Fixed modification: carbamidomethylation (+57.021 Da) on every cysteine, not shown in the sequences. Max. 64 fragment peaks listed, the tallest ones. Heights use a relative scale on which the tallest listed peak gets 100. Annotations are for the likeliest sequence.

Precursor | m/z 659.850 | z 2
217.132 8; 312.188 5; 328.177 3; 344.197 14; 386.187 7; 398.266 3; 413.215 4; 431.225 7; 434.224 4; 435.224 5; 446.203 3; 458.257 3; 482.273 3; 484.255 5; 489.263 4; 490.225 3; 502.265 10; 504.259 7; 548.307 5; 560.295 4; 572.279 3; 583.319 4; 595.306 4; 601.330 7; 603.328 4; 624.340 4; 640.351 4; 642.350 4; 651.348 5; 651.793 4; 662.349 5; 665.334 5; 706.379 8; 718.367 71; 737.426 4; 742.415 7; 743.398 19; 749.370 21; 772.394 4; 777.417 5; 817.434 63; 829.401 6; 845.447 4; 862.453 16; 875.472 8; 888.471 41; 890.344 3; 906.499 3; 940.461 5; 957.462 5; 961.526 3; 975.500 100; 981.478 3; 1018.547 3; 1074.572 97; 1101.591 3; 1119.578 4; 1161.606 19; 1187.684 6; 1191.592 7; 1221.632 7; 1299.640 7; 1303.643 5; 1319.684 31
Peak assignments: [(434.224, "y4"), (718.367, "y7"), (817.434, "y8"), (888.471, "y9"), (975.500, "y10"), (1074.572, "y11"), (344.197, "b3"), (431.225, "b4"), (502.265, "b5"), (601.330, "b6"), (772.394, "b8"), (413.215, "b4-H2O"), (484.255, "b5-H2O"), (583.319, "b6-H2O"), (640.351, "b7-H2O"), (217.132, "a2")]
Candidate sequences:
- MLVSAVGNITEGK	very strong, 99%
Mods: none
Elemental formula: C56H99N15O19S
Calculated mass: 1317.6962 Da
Matched intensity: 59%
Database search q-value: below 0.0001
Source protein: NADH:flavin oxidoreductase/NADH oxidase N-terminal domain-containing protein (PDIGIT_LOCUS5106, A0A9W4XHQ8)
Protein's organism: Periconia digitata
Observed mass: 1317.685 Da
Order not fixed by the main ion series: M1-L2, G7-N8, T10-K13
Probable co-eluting peptide: VTTGVLSSLEASR, 2+, precursor 660.35. Ions: b5 458.257, y7 749.370, y8 862.453, y9 961.526, y10 1018.547

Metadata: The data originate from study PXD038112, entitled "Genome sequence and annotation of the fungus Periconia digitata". Origin (species): Periconia digitata. Conditions of this sample: strain: Y3 (CNCM I-4278); material: mycelium. The digest was prepared with trypsin. Source instrument: timsTOF Pro.